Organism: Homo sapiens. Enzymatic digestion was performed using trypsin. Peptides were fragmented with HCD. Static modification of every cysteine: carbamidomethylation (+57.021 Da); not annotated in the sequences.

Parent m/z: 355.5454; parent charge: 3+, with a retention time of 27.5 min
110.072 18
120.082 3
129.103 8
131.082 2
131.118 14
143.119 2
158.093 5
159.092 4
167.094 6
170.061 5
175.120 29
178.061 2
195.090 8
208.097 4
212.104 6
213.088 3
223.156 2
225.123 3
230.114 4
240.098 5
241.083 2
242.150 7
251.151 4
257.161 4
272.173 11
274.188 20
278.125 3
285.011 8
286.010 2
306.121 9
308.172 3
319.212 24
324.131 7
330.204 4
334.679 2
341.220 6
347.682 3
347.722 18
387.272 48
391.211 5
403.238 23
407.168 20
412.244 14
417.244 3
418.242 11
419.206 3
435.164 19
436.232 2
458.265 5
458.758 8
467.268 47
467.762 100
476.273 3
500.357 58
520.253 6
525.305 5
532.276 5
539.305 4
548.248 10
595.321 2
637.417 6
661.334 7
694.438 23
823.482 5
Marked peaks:
175.12  y1
274.19  y2
387.27  y3
500.36  y4
637.42  y5
319.21  y5^2
694.44  y6
347.72  y6^2
823.48  y7
412.24  y7^2
476.27  y8^2
242.15  b2
158.09  y1-NH3
257.16  y2-NH3
403.24  y7-H2O^2
467.27  y8-H2O^2
467.76  y8-NH3^2
225.12  b2-NH3
548.25  b5-NH3
661.33  b6-NH3
167.09  int. GH-CO
195.09  int. GH
223.16  int. HL-CO
251.15  int. HL
306.12  int. EGH-H2O
308.17  int. GHL
324.13  int. EGH
110.07  immonium H
Peptide: LQEGHLLVR
Chance of being right: 0.99
PTMs: none
Theoretical neutral mass: 1063.6138 Da
Precursor mass error: +0.5 ppm
Backbone bonds with an ion: 8 of 8
Species: Homo sapiens
Residues the ladder does not order: none